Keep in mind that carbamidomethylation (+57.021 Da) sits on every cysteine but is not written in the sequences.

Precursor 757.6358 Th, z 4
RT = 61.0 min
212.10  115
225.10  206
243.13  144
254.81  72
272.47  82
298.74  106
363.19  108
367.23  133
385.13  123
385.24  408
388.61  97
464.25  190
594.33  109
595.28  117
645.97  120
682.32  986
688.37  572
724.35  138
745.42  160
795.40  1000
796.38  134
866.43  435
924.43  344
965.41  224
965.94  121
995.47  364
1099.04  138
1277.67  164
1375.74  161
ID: KIMDRMTVSTLVLGEGATEAEISMTSTR 0.90
Chemical formula: C125H219N35O45S3
Calculated mass: 3026.5086 Da
Matched intensity: 55%
Protein match: Protein AMBP (AMBP, P02760)
Order not shown by the fragments: K1-V12, L13-E19, T25-R28
Identified fragments:
243.13 → internal EI
464.25 → y4+
595.28 → y5+
682.32 → y6+
688.37 → b12++
795.40 → y7+
924.43 → y8+
995.47 → y9+
1375.74 → b12+

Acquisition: The analysed material came from Homo sapiens. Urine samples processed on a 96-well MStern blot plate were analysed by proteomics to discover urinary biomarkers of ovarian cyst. The sample: material: urine; method: MStern blot, Q Exactive, 75 min gradient, DDA. The peptides result from digestion with trypsin. Fragmentation by HCD.